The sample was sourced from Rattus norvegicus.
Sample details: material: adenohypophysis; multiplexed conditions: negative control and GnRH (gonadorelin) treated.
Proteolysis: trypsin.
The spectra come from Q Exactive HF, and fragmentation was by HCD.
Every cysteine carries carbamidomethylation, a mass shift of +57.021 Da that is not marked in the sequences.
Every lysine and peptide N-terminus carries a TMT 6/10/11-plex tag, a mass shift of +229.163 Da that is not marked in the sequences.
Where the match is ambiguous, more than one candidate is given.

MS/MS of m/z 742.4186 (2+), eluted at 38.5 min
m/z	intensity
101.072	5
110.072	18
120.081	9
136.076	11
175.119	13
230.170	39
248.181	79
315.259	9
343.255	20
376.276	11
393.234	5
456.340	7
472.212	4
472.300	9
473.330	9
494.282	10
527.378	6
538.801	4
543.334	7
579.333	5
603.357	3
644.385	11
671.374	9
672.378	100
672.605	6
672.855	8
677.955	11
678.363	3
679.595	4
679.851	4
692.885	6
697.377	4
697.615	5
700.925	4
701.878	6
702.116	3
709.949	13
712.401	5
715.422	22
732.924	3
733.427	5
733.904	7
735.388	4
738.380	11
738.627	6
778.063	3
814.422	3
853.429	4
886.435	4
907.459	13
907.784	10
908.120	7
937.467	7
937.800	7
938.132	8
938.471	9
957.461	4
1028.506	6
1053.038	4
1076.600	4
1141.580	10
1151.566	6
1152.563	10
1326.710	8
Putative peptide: ILAAALTECHR (99%)
Cleavages seen: 6 of 10
Neutral mass: 1482.823 Da
Peak labels: 110.07 [immonium H] | 175.12 [y1] | 230.17 [cleaved tag] | 315.26 [a1] | 343.26 [b1] | 456.34 [b2] | 472.21 [y3] | 527.38 [b3] | 733.90 [prec-NH3(2+)] | 886.44 [y7] | 957.46 [y8] | 1028.51 [y9] | 1141.58 [y10]